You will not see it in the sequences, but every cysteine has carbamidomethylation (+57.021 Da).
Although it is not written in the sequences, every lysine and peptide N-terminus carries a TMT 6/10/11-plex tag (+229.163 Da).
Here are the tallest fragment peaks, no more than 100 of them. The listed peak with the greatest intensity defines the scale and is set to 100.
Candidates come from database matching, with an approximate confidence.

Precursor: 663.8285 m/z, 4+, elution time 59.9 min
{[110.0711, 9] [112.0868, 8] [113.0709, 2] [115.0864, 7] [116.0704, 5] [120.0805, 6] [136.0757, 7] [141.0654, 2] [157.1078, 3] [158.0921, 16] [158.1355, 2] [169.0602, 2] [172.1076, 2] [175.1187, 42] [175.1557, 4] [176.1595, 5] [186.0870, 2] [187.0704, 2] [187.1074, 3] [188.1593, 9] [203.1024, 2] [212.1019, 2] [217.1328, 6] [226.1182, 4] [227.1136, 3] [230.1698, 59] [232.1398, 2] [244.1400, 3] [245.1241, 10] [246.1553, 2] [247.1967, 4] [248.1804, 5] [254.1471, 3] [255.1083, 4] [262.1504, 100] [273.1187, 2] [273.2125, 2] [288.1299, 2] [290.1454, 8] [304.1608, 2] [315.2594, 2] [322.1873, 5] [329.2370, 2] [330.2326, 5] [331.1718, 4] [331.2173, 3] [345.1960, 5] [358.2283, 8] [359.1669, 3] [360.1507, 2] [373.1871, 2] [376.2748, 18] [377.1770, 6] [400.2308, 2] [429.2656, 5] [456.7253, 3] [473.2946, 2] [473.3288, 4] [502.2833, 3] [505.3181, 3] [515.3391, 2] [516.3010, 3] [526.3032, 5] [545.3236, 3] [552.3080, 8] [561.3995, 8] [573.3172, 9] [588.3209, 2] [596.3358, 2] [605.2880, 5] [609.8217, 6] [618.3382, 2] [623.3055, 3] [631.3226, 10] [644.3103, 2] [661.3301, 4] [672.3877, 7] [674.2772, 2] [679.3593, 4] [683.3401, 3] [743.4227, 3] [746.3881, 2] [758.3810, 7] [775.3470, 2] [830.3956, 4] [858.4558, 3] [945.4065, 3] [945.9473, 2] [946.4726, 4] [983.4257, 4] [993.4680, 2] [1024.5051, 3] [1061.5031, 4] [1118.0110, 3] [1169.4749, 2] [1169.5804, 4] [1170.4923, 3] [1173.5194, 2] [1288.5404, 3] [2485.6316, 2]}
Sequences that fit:
- QASDKDDRPFQGEDVEN(+0.98)SR	0.99
Chemical formula: C104[13C]8H176N30[15N]2O42
Error: +0.8 ppm
Intensity explained: 55%
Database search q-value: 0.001
Order not shown by the fragments: K5-D6, R8-D14, V15-E16
Labelled peaks: 112.09: imm(R-NH3) | 120.08: imm(F) | 157.11: y1-H2O+ | 158.09: y1-NH3+ | 169.06: int GE-H2O | 175.12: y1+ | 186.09: int QG | 187.07: int GE | 230.17: tag ion | 244.14: y2-H2O+ | 245.12: y2-NH3+ | 262.15: y2+ | 330.23: a1+ | 358.23: b1+ | 359.17: y3-H2O+ | 360.15: y3-NH3+ | 373.19: int PFQ | 377.18: y3+ | 429.27: b2+ | 473.29: int DK | 516.30: b3+ | 552.31: b6++ | 588.32: int DKD | 605.29: y5+ | 609.82: b7++ | 631.32: b4+ | 674.28: int PFQGED | 679.36: b8-NH3++ | 683.34: b14+++ | 775.35: y13++ | 1024.51: b14++

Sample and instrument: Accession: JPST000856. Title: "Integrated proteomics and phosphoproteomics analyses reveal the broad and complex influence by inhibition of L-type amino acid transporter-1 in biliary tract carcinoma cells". This one is from Homo sapiens. Sample details: strain: KKU-213; material: biliary tract cancer cells; extract: whole proteome. Cleaved with trypsin. Instrument: Q Exactive.